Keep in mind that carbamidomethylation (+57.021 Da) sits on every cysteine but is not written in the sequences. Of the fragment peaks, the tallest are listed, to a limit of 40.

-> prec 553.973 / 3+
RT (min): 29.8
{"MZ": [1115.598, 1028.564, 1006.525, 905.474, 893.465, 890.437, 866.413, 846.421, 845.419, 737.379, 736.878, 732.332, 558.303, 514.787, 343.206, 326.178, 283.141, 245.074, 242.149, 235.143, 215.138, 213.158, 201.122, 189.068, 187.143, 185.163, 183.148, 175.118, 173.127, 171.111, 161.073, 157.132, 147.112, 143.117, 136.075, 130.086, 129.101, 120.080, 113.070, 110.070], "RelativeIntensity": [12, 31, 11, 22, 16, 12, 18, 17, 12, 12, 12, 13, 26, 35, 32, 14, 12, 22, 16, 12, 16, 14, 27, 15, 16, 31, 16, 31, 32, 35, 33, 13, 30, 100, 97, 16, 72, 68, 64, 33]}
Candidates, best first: {"GIAMVHQELQPIPAR": 0.90}
Modified residues: none; Molecular formula: C73H122N22O20S; Calculated monoisotopic mass: 1658.8926 Da; Bonds covered: 6 of 14; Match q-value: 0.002; Precursor neutral mass: 1658.897 Da; Residues the ladder does not order: G1-I2, M4-Q7, L9-I12, P13-A14
Ion assignments: 110.070: imm H, 143.117: a2, 171.111: b2, 175.118: y1, 242.149: b3, 326.178: y3-NH3, 343.206: y3, 736.878: y13-NH3++, 737.379: b7, 866.413: b8

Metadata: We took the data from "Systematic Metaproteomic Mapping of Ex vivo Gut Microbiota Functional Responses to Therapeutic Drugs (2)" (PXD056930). Conditions of this sample: organism: human gut metagenome; material: feces (ex vivo cultured gut microbiota). Cleavage enzyme: trypsin. Recorded with HCD fragmentation (instrument: Orbitrap Exploris 480).